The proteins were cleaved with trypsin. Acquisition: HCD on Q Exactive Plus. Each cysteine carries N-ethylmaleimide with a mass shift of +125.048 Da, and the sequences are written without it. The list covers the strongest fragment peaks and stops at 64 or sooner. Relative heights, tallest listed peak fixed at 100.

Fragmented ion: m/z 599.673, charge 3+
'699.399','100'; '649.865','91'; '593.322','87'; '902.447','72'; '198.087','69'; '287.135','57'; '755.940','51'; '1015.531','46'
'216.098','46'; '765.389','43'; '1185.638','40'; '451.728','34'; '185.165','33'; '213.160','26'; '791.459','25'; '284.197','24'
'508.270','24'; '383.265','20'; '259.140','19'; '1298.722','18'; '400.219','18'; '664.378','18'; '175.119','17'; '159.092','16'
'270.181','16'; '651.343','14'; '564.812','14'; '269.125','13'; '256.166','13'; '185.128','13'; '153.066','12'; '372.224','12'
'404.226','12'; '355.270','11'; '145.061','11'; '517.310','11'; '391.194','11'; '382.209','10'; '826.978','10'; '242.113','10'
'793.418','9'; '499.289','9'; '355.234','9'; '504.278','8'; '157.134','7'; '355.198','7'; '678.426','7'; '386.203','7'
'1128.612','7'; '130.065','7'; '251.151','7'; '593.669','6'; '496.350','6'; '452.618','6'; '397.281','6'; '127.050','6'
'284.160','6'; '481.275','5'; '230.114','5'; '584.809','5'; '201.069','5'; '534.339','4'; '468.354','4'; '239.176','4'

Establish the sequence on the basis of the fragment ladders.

Converting the precursor at m/z 599.673 (3+) to neutral mass gives 1795.997 Da.

Reading from the C-terminal end, the y series starts at water plus a proton (19.018):
y1 175.119: +156.101 = R
y3 391.194: +216.075 = tentatively D + T, or E + S, order unknown
y4 504.278: +113.084 = L/I
y5 651.343: +147.065 = F
y6 765.389: +114.046 = N
y7 902.447: +137.058 = H
y8 1015.531: +113.084 = L/I
y9 1128.612: +113.081 = L/I
y10 1185.638: +57.026 = G
y11 1298.722: +113.084 = L/I
Gap between the last y ion and the whole peptide (MH+): 498.28 = a gap, not read here

From a start of one proton (1.007), the b ions read from the N-terminal end:
b2 145.061: +144.054 = tentatively G + S, order unknown
b3 216.098: +71.037 = A
b4 287.135: +71.037 = A
b5 400.219: +113.084 = L/I
b6 499.289: +99.070 = V

Reading, N- to C-terminus: [144.054 Da]AALVLGLLHNFL[216.075 Da]R (unresolved stretches are given as masses). L is written for L/I.

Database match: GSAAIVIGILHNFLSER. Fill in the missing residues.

GS weighs 144.053, for the gap of 144.054.
SE weighs 216.075, for the gap of 216.075.
Whole peptide: calculated 1795.994 Da, measured 1795.997.

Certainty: 99%
Annotation:
- 175.119: y1
- 391.194: y3
- 504.278: y4
- 651.343: y5
- 765.389: y6
- 902.447: y7
- 451.728: y7++
- 1015.531: y8
- 508.270: y8++
- 1128.612: y9
- 564.812: y9++
- 1185.638: y10
- 593.322: y10++
- 1298.722: y11
- 649.865: y11++
- 699.399: y12++
- 755.940: y13++
- 791.459: y14++
- 826.978: y15++
- 145.061: b2
- 216.098: b3
- 287.135: b4
- 400.219: b5
- 499.289: b6
- 584.809: y10-NH3++
- 127.050: b2-H2O
- 198.087: b3-H2O
- 269.125: b4-H2O
- 382.209: b5-H2O
- 481.275: b6-H2O
- 259.140: a4
- 372.224: a5
- 593.669: parent-H2O+++
- 157.134: internal AI-CO
- 185.128: internal AI
- 185.165: internal IV-CO
- 213.160: internal IV
- 230.114: internal SAA
- 251.151: internal LH
- 256.166: internal AAI
- 270.181: internal VIG
- 284.197: internal AIV
- 355.234: internal AAIV
- 383.265: internal IVIG
- 397.281: internal AIVI